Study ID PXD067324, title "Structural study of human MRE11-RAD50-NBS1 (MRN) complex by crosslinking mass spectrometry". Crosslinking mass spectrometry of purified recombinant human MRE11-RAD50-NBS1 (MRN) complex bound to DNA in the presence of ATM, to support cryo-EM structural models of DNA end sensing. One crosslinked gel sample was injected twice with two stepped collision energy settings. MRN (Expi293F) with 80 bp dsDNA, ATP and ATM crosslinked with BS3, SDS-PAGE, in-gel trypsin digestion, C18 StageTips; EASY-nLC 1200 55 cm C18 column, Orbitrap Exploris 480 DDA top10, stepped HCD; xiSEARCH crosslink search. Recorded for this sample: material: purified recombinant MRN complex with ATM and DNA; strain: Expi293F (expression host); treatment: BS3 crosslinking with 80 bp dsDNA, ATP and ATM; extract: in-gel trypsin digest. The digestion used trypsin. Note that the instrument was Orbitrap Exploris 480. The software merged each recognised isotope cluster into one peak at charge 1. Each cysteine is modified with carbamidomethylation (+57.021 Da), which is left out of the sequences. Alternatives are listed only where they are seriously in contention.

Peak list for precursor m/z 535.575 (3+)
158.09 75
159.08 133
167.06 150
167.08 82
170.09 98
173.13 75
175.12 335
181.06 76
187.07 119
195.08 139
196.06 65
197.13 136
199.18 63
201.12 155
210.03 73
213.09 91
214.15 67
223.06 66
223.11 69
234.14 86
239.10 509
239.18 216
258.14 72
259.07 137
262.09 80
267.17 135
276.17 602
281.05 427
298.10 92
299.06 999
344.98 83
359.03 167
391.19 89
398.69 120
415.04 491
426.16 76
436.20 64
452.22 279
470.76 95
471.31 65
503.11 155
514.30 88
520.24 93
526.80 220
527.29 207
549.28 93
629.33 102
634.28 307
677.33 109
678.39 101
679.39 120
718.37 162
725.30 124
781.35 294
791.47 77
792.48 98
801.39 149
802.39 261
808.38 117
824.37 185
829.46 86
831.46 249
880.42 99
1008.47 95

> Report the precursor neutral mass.
1603.703 Da, the result of (m/z minus 1.00728) times 3.

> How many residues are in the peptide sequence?
The peptide is 13 residues long.

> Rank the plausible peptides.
{"ADICHQVFNEDTR": 0.99}

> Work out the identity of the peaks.
y1	175.12
y2	276.17
y3	391.19
y4	520.24
y5	634.28
y6	781.35
y7	880.42
y8	1008.47
b2	187.07
b6	725.30
b7	824.37
y1-NH3	158.09
a2	159.08
int. CHQ	426.16

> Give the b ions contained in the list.
b2, b6 and b7.

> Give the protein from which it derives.
Serine-protein kinase ATM (ATM, Q13315), residues 350 to 362.

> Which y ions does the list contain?
y1, y2, y3, y4, y5, y6, y7 and y8.

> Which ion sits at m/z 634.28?
mz=634.28; ion=y5; description=the last 5 residues (NEDTR), charge 1+